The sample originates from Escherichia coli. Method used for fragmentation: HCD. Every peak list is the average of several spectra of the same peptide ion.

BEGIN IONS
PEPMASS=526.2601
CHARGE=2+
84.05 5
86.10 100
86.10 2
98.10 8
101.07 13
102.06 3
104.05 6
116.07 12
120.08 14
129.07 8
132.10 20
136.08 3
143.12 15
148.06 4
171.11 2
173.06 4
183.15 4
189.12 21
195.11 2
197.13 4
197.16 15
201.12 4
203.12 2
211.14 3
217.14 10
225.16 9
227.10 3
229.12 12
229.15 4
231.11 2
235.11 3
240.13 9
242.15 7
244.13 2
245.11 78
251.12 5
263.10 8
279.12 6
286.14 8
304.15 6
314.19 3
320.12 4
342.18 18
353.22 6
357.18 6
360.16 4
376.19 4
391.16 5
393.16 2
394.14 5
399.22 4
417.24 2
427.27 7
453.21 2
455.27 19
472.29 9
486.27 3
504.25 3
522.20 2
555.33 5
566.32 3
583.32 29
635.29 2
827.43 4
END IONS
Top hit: GALDFMLDGI 0.99
Modifications: none; Explained intensity: 39%; Cleavages seen: 8 of 9; Order taken from the database: G1-A2
Peak labels: {"132.10": "y1", "189.12": "y2", "304.15": "y3", "417.24": "y4", "129.07": "b2", "242.15": "b3", "357.18": "b4", "504.25": "b5", "635.29": "b6", "171.11": "y2-H2O", "286.14": "y3-H2O", "399.22": "y4-H2O", "101.07": "a2", "360.16": "internal MLD", "376.19": "internal LDF", "394.14": "internal DFM", "86.10": "immonium L/I", "104.05": "immonium M", "120.08": "immonium F"}